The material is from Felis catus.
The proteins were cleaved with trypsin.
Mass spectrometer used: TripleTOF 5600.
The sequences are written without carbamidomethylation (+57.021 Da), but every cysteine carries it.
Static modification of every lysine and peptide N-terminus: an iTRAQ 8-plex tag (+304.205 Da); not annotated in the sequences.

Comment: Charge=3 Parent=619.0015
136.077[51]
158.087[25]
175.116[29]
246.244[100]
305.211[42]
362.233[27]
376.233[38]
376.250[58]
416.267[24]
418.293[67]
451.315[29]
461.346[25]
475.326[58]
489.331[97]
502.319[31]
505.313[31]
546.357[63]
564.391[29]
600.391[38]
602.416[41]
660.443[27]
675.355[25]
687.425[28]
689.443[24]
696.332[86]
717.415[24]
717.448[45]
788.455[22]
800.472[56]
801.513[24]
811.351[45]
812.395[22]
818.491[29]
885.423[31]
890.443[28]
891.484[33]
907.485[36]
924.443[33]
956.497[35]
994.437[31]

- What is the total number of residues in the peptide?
  14 residues.

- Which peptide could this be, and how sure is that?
  1. ALIDTLLDGYETAR (99%)

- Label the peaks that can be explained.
  489.331 (b2); 696.332 (y6); 376.250 (b1); 800.472 (b5-H2O); 136.077 (imm Y); 717.448 (b4); 811.351 (y7); 305.211 (tag ion); 602.416 (b3); 924.443 (y8); 175.116 (y1); 818.491 (b5); 461.346 (a2)